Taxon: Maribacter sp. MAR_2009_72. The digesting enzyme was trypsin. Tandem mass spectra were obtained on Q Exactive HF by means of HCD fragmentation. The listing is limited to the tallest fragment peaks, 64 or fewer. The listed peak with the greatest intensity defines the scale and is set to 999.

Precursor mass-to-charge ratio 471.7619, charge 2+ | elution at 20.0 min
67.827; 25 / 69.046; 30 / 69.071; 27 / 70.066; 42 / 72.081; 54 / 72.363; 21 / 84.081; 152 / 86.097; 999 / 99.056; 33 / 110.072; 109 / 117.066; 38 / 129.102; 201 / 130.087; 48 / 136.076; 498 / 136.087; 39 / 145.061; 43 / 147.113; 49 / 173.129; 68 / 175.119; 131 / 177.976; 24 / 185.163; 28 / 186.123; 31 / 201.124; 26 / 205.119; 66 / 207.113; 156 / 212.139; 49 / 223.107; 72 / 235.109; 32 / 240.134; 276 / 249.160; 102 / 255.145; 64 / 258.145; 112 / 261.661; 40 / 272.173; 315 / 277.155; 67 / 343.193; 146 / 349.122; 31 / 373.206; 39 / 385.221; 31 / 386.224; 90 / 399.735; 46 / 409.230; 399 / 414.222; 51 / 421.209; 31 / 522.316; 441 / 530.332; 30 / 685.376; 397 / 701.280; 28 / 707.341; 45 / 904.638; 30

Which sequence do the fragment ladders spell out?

Charge 2+ and m/z 471.7619 put the neutral mass of the precursor at 941.509 Da.

y-ion ladder, read starting at the C-terminus, from H2O plus a proton (19.018):
y1 175.119: +156.101 = R
y2 272.173: +97.054 = P
y3 409.230: +137.057 = H
y4 522.316: +113.086 = L/I
y5 685.376: +163.060 = Y
Gap from the last y ion to MH+: 257.14 = a gap that fits E + K, or R + T (order open)

The b ions, taken from the N-terminus, build up from a proton (1.007):
b2 145.061: +144.054 = a gap that fits G + S (order open)
b3 258.145: +113.084 = L/I
b4 421.209: +163.064 = Y

Sequence with mass gaps: <144.054>LYLHPR. L stands for leucine or isoleucine, which have the same mass.

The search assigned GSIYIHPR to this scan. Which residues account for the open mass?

GS accounts for the 144.054 gap (calc. 144.053).
Calculated mass 941.508 Da; observed 941.509 Da.

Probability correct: 0.99
Annotated peaks: y(1) (175.119); y(2) (272.173); y(3) (409.230); y(4) (522.316); y(4) 2+ (261.661); y(5) (685.376); y(5) 2+ (343.193); y(6) 2+ (399.735); b(2) (145.061); b(3) (258.145); b(4) (421.209); y(2)-NH3 (255.145); b(3)-H2O (240.134); a(2) (117.066); int(SI-CO) (173.129); int(SI) (201.124); int(IY-CO) (249.160); int(IY) (277.155); Imm-P (70.066); Imm-L/I (86.097); Imm-H (110.072); Imm-Y (136.076)